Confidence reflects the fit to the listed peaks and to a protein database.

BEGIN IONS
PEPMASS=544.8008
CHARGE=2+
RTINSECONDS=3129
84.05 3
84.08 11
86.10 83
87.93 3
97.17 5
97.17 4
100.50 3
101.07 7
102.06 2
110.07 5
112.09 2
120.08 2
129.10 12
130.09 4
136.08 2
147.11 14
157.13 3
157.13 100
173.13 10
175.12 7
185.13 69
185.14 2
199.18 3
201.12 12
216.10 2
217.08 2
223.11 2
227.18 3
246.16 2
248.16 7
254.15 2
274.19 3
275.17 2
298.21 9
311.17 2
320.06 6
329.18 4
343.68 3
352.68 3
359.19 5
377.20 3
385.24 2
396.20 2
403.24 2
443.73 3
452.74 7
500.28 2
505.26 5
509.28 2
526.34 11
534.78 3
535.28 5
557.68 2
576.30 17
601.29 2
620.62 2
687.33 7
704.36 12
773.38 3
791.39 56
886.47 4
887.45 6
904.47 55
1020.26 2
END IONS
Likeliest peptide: AILSQAQETK (prob. 99%)
Modifications: none; Mass error: -0.3 ppm; Cleavages seen: 9 of 9; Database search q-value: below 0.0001; Protein match: HECT-type E3 ubiquitin transferase (HUWE1, X2JF73); Residues: 1005-1014; Taxon: Drosophila melanogaster
Ion assignments: y1 147.11; y2 248.16; y3 377.20; y4 505.26; y5 576.30; y6 704.36; y6++ 352.68; y7 791.39; y7++ 396.20; y8 904.47; y8++ 452.74; y9++ 509.28; b2 185.13; b3 298.21; b4 385.24; y1-H2O 129.10; y1-NH3 130.09; y3-H2O 359.19; y6-NH3 687.33; y6-H2O++ 343.68; y7-H2O 773.38; y8-H2O 886.47; y8-NH3 887.45; y8-H2O++ 443.73; y9-H2O++ 500.28; a2 157.13; int. LS-CO 173.13; int. IL-CO 199.18; int. LS 201.12; int. SQ 216.10; int. IL 227.18; int. LSQ-H2O 311.17; int. LSQ 329.18; Imm-E-H2O 84.05; Imm-K-NH3 84.08; Imm-L/I 86.10; Imm-Q 101.07; Imm-E 102.06

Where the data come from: Sample from Drosophila melanogaster. The sample: strain: S2R+; material: cells; genotype: control knockdown (lacZ dsRNA). Proteins were subjected to digestion with trypsin. The fragmentation method was HCD, and the measurements were made on Q Exactive Plus.